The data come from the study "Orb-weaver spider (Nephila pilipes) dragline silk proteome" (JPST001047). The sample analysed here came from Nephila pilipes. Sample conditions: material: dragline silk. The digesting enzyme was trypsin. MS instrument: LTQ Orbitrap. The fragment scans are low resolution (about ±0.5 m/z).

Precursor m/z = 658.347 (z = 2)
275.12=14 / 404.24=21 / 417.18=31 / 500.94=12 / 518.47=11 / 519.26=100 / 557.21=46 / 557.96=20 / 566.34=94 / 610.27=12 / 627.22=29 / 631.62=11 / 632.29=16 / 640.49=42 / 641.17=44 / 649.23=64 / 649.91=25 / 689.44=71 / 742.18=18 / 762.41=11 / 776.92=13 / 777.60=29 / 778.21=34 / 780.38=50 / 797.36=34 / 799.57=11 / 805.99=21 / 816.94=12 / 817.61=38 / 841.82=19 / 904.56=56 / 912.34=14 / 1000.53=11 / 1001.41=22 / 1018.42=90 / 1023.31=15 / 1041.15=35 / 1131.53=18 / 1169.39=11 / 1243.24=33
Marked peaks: 275.12 y2; 404.24 y3; 519.26 y4; 632.29 y5; 797.36 b6; 912.34 b7; 1169.39 b9; 649.23 parent-H2O 2+
Leading candidate: QGRWRIN[+0.9840]EQK
Confidence in the match: 70%
Other contenders: QGR[+0.9840]WRINEQK (prob. 10%); QGRWR[+0.9840]INEQK (prob. 10%)
The fragments leave the site open.